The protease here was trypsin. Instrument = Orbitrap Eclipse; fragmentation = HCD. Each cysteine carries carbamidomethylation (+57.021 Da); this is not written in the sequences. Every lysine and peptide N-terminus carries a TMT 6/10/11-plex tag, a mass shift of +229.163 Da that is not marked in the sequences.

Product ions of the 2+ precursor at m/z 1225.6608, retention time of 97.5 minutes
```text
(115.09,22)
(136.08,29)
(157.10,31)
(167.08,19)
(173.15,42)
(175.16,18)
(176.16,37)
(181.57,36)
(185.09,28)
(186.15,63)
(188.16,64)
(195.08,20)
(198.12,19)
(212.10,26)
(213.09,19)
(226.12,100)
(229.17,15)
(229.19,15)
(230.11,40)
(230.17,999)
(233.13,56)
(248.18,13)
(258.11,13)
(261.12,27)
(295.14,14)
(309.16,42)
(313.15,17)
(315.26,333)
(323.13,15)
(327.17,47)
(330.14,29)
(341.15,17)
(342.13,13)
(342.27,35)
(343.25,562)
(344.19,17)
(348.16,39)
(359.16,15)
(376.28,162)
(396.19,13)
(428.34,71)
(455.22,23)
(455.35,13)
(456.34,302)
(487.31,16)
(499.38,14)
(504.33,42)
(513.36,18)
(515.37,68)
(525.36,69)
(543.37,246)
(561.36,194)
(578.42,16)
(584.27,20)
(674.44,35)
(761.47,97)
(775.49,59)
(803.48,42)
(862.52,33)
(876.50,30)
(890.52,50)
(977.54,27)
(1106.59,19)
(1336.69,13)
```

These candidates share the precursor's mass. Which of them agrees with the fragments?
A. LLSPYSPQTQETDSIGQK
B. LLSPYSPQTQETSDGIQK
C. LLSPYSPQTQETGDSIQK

A, peptide LLSPYSPQTQETDSIGQK. How many b and y ions does each candidate match? 13 for A, 11 for B and 10 for C.

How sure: confident, 99%
Labelled peaks:
mz,ion
136.08,imm. Y
157.10,int. SP-CO
167.08,int. SP-H2O
185.09,int. SP
198.12,int. PQ-CO
212.10,int. QT-H2O
226.12,int. PQ
230.11,int. QT
230.17,whole tag
233.13,int. PY-CO
258.11,int. QE
261.12,int. PY
295.14,int. SPQ-H2O
309.16,int. PQT-H2O
313.15,int. SPQ
315.26,a1
327.17,int. PQT
330.14,int. SPY-H2O
341.15,int. TQE-H2O
343.25,b1
348.16,int. SPY
359.16,int. TQE
376.28,y1
428.34,a2
455.22,int. PQTQ
456.34,b2
487.31,y2-NH3
504.33,y2
515.37,a3
525.36,b3-H2O
543.37,b3
561.36,y3
584.27,int. PQTQE
674.44,y4
761.47,y5
775.49,a5
803.48,b5
862.52,a6
876.50,y6
890.52,b6
977.54,y7
1106.59,y8